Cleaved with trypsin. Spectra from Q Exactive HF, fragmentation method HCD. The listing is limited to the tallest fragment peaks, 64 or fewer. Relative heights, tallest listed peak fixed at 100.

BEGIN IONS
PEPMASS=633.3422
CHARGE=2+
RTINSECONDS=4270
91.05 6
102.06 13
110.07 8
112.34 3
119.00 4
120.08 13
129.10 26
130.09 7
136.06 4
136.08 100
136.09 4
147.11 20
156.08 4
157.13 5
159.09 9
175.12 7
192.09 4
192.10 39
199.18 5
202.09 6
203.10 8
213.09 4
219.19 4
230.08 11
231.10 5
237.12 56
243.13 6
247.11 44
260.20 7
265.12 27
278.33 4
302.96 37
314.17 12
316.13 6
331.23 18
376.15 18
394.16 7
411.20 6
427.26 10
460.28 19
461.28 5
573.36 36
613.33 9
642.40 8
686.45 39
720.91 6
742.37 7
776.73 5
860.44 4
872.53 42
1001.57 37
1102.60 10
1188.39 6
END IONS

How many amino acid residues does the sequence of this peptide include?
Residue count: 10.

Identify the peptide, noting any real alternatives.
YTEWILEAIK
Certainty: 99%

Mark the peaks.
{"102.06": "imm(E)", "129.10": "y1-H2O+", "130.09": "y1-NH3+", "136.08": "imm(Y)", "147.11": "y1+", "159.09": "imm(W)", "203.10": "internal TE-CO", "213.09": "internal TE-H2O", "231.10": "internal TE", "237.12": "a2+", "243.13": "internal LE", "247.11": "b2-H2O+", "260.20": "y2+", "265.12": "b2+", "314.17": "internal LEA", "316.13": "internal EW", "331.23": "y3+", "376.15": "b3-H2O+", "394.16": "b3+", "427.26": "internal ILEA", "460.28": "y4+", "573.36": "y5+", "686.45": "y6+", "872.53": "y7+", "1001.57": "y8+", "1102.60": "y9+"}

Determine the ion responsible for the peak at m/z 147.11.
m/z: 147.11 | Ion: y1+ | Description: the last residue (K), charge 1+

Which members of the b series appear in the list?
b2 and b3.